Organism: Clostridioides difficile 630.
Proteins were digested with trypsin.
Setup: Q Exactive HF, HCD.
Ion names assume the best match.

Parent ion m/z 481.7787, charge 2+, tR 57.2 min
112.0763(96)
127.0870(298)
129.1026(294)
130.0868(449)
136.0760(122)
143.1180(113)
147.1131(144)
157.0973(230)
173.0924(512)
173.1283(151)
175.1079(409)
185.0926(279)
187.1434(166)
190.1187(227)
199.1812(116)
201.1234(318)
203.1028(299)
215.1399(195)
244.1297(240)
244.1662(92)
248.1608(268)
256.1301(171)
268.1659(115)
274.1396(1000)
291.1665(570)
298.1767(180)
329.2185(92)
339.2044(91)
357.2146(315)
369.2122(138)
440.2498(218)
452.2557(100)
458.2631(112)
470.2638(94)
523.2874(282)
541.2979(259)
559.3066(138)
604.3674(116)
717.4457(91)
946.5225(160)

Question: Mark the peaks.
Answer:
* 129.1026 = y1-H2O
* 130.0868 = y1-NH3
* 147.1131 = y1
* 244.1297 = b2
* 274.1396 = y3-NH3
* 291.1665 = y3
* 440.2498 = b4-H2O
* 458.2631 = b4
* 541.2979 = b5-H2O
* 559.3066 = b5

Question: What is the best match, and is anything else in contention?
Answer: KDTITIGSK (secure)